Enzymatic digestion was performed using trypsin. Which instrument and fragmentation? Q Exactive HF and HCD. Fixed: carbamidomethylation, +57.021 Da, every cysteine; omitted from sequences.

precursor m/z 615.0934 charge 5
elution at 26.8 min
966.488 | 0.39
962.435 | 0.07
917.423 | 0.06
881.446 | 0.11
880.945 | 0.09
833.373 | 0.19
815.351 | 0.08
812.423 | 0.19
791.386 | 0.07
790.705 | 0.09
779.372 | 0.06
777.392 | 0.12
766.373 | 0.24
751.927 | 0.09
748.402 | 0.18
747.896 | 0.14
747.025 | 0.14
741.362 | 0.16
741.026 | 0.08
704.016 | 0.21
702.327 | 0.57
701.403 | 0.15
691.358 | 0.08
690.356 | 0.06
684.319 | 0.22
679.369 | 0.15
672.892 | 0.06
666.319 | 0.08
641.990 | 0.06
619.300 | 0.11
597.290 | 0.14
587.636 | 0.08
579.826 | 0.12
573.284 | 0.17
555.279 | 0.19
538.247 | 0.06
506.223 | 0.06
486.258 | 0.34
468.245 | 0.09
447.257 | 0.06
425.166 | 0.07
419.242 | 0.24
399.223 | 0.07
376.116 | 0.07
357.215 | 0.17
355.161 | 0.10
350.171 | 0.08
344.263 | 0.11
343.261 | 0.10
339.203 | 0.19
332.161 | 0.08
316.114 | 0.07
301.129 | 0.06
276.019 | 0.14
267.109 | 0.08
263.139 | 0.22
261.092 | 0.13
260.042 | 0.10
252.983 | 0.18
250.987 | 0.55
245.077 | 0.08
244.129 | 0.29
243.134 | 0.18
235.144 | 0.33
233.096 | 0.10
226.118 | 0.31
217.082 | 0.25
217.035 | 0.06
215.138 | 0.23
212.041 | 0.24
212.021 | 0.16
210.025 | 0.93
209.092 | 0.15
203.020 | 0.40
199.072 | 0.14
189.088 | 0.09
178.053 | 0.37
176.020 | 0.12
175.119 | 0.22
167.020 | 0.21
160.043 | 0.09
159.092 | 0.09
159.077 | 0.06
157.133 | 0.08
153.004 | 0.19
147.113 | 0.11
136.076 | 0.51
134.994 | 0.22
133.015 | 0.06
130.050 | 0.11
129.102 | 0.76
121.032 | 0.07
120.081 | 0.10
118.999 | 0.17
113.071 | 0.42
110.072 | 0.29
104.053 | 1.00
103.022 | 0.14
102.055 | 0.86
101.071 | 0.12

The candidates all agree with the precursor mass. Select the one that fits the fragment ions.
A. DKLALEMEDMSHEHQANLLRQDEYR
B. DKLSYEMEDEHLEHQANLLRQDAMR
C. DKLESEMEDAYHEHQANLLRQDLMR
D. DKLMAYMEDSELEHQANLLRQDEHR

C fits best. Matching the b and y ions to the spectrum gives 3 for A, 5 for B, 18 for C and 5 for D.

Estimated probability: 99%
Explained peaks: y_1 = 175.119 | y_3 = 419.242 | y_9²⁺ = 579.826 | y_11²⁺ = 679.369 | y_12²⁺ = 747.896 | y_13²⁺ = 812.423 | y_14²⁺ = 880.945 | y_14³⁺ = 587.636 | y_15³⁺ = 641.990 | y_17³⁺ = 704.016 | y_18³⁺ = 747.025 | y_19³⁺ = 790.705 | b_2 = 244.129 | b_3 = 357.215 | b_4 = 486.258 | b_5 = 573.284 | b_6 = 702.327 | b_7 = 833.373 | b_2-H2O = 226.118 | b_3-H2O = 339.203 | b_4-H2O = 468.245 | b_5-H2O = 555.279 | b_6-H2O = 684.319 | b_7-H2O = 815.351 | EDA internal = 316.114 | MED internal = 376.116 | immonium Q = 101.071 | immonium E = 102.055 | immonium M = 104.053 | immonium H = 110.072 | immonium Y = 136.076 | y_12²⁺ M+1 = 748.402 | y_14²⁺ M+1 = 881.446